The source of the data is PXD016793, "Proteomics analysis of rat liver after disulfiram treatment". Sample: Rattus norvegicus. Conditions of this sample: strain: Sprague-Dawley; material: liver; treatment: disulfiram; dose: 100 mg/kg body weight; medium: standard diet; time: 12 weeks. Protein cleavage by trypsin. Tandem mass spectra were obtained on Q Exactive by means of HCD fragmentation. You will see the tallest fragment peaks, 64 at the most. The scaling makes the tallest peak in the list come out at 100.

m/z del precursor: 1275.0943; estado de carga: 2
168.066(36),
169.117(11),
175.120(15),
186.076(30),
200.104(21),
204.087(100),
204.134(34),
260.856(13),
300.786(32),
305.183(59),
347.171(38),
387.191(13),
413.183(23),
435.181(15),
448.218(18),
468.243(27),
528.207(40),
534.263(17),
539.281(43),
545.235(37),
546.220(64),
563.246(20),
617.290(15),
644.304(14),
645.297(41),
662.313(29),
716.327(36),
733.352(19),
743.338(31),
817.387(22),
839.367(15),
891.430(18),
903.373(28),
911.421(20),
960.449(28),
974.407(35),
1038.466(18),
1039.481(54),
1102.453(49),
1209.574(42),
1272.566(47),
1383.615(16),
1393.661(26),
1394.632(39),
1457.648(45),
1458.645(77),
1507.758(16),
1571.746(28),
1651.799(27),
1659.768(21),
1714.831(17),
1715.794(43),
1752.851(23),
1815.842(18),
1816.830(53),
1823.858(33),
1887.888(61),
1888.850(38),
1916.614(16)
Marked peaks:
204.134,y2 +GK
305.183,y3 +T
468.243,y4 +Y
539.281,y5 +A
743.338,y7 +GM[Oxidation]
903.373,y8 +C[Carbamidomethyl]
974.407,y9 +A
1102.453,y11 +GA
1272.566,y13 +GL
1457.648,y15 +GQ
1815.842,y19
200.104,b2 +QA
347.171,b3 +F
448.218,b4 +T
563.246,b5 +D
662.313,b6 +V
733.352,b7 +A
891.430,b9 +TG
839.367,y8-CH4SO
1038.466,y11-CH4SO
1383.615,y14-NH3
1393.661,y15-CH4SO
545.235,b5-H2O
546.220,b5-NH3
644.304,b6-H2O
645.297,b6-NH3
716.327,b7-NH3
960.449,b10-H2O
387.191,internal TDVA
1458.645,y15 iso1
1816.830,y19 iso1
Possible peptides: {"QAFTDVATGSLGQGLGAAC[Carbamidomethyl]GM[Oxidation]AYTGK via the M+1 peak": 0.75, "QAFTDVATGSLGQ[Deamidated]GLGAAC[Carbamidomethyl]GM[Oxidation]AYTGK": 0.10}
Source protein: Transketolase (Tkt, P50137); Location: 115-140; Protein's organism: Rattus norvegicus; Observed mass: 2548.174 Da (M+1 peak)